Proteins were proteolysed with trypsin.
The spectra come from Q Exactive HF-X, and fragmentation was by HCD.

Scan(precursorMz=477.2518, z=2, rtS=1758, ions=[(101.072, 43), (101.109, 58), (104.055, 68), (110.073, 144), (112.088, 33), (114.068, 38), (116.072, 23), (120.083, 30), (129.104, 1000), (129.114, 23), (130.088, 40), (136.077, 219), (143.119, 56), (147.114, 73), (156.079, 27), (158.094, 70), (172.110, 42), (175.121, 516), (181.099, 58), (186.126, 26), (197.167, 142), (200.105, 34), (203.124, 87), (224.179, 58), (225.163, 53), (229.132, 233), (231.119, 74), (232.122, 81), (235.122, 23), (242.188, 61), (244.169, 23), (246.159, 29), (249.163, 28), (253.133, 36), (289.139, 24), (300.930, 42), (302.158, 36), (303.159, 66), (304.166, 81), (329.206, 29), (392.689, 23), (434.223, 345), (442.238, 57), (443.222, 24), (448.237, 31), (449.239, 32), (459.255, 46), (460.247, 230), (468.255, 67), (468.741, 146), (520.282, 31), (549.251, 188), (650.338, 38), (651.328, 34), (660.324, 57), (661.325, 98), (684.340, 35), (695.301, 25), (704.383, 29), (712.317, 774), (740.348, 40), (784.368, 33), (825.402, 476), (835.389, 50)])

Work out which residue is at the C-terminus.
R (arginine).

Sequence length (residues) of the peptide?
Peptide length = 8 residues.

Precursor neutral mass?
Evaluating 2 × (m/z − 1.00728) gives 952.489 Da.

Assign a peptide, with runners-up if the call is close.
KLYN(deam)GAMR - 99%

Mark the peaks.
a1 (101.109), imm(M) (104.055), imm(R-NH3) (112.088), imm(R) (129.114), imm(Y) (136.077), y1-NH3 (158.094), y1 (175.121), b2-H2O (224.179), b2-NH3 (225.163), b2 (242.188), y2-NH3 (289.139), y4 (434.223), precursor-NH3++ (468.741), b4 (520.282), y5 (549.251), y6 (712.317), y7 (825.402)

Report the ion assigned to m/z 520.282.
That peak, m/z 520.282, is b4: the first 4 residues (KLYN), charge 1+.

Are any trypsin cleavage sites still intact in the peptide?
Cleavage was missed after K1, for a total of 1.

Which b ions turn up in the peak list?
b2 and b4.